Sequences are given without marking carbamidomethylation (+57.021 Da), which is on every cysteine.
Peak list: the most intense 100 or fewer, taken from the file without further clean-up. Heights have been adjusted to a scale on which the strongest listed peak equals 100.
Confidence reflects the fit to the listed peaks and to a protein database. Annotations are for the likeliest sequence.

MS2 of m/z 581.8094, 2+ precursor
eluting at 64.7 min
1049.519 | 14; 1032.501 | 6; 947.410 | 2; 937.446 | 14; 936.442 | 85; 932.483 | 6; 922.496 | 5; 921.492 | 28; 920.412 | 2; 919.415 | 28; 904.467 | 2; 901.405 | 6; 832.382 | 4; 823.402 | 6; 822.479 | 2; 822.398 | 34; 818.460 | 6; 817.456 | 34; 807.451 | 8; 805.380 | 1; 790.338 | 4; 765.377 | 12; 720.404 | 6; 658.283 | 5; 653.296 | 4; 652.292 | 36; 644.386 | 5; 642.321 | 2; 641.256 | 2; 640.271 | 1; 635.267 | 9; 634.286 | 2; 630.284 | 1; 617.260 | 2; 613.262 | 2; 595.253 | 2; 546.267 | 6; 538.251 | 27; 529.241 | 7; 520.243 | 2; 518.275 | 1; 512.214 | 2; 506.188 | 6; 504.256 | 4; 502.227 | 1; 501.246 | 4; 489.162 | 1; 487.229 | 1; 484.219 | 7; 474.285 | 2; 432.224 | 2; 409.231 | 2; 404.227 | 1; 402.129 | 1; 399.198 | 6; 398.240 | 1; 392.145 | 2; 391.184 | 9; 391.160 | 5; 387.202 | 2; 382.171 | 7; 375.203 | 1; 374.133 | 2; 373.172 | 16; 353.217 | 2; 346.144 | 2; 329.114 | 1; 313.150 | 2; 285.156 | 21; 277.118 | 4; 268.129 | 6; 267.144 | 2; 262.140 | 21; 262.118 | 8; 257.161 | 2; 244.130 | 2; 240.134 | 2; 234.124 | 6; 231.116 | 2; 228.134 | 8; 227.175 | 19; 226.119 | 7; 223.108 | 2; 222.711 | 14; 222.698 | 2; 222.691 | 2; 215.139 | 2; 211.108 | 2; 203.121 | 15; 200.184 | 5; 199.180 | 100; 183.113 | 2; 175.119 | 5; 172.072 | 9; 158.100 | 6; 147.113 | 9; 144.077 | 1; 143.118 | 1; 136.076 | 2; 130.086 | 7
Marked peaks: 130.09 (y1-17), 144.08 (internal-NG-28), 147.11 (y1), 172.07 (internal-NG), 199.18 (a2), 200.18 (a2+i), 227.18 (b2), 228.13 (internal-IN), 234.12 (internal-NF-28), 244.13 (y2-18), 262.12 (internal-NF), 262.14 (y2), 277.12 (internal-FE), 285.16 (internal-ING), 373.17 (y3-18), 374.13 (internal-FED-18), 375.20 (internal-LNF), 391.16 (internal-NFE), 391.18 (y3), 392.15 (internal-FED), 398.24 (b4), 399.20 (internal-NGLN), 432.22 (internal-GLNF), 506.19 (internal-NFED), 520.24 (y4-18), 538.25 (y4), 634.29 (y5-18), 635.27 (y5-17), 652.29 (y5), 653.30 (y5+i), 765.38 (y6), 805.38 (y7-17), 822.40 (y7), 823.40 (y7+i), 919.42 (y8-17), 920.41 (y8-17+i), 936.44 (y8), 937.45 (y8+i), 1032.50 (y9-17), 1049.52 (y9)
Likeliest peptide: IINGLNFEDK
Chance of being right: 99%
Other contenders: none close
Modified residues: none; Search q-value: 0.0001; From protein: Chlorophyll a-b binding protein, chloroplastic (KK1_000921, A0A151SIQ2); Precursor neutral mass: 1161.604 Da; Residues the ladder does not order: none

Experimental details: The sample was obtained from Cajanus cajan. Leaf protein extraction, FASP digestion with trypsin, C18 stage-tip cleanup, LC-MS/MS on Q Exactive HF. Experimental condition: material: leaf. The digest was prepared with trypsin. Run on Q Exactive HF.